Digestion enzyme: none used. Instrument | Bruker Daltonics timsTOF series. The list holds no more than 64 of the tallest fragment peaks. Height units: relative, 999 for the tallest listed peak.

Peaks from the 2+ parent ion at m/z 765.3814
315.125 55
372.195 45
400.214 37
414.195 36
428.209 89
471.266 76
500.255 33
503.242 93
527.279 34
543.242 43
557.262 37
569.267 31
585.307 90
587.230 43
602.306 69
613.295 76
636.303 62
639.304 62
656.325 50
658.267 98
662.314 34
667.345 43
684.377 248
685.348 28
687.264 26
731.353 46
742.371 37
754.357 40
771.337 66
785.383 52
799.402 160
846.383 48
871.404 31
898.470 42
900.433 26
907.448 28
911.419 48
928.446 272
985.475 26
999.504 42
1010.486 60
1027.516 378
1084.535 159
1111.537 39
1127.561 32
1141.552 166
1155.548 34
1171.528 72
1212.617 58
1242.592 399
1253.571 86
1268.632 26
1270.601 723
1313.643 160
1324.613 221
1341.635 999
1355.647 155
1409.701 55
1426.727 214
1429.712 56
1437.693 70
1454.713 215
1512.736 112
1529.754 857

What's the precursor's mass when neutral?
In daltons, 1528.748, from (m/z − 1.00728) × 2.

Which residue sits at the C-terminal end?
Glycine, G.

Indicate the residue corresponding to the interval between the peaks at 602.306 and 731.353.
For a gap of 129.047, the match is glutamate (E), with residue mass 129.043.

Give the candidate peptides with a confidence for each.
WGKVNVDEVGGEALG (99%)

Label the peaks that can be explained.
503.242 = y6; 602.306 = y7; 731.353 = y8; 846.383 = y9; 372.195 = b3; 471.266 = b4; 585.307 = b5; 684.377 = b6; 799.402 = b7; 928.446 = b8; 1027.516 = b9; 1084.535 = b10; 1141.552 = b11; 1270.601 = b12; 1341.635 = b13; 1454.713 = b14; 428.209 = y5-H2O; 1268.632 = y13-H2O; 667.345 = b6-NH3; 911.419 = b8-NH3; 1010.486 = b9-NH3; 1253.571 = b12-NH3; 1324.613 = b13-NH3; 662.314 = b13-H2O^2+; 1437.693 = b14-NH3; 999.504 = a9; 1242.592 = a12; 1313.643 = a13; 1426.727 = a14; 1529.754 = prec; 315.125 = internal GGEA

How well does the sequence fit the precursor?
Against the calculated m/z of 765.3834, the error is -2.6 ppm.

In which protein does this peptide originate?
Hemoglobin subunit beta (HBB, P68871), residues 16 to 30.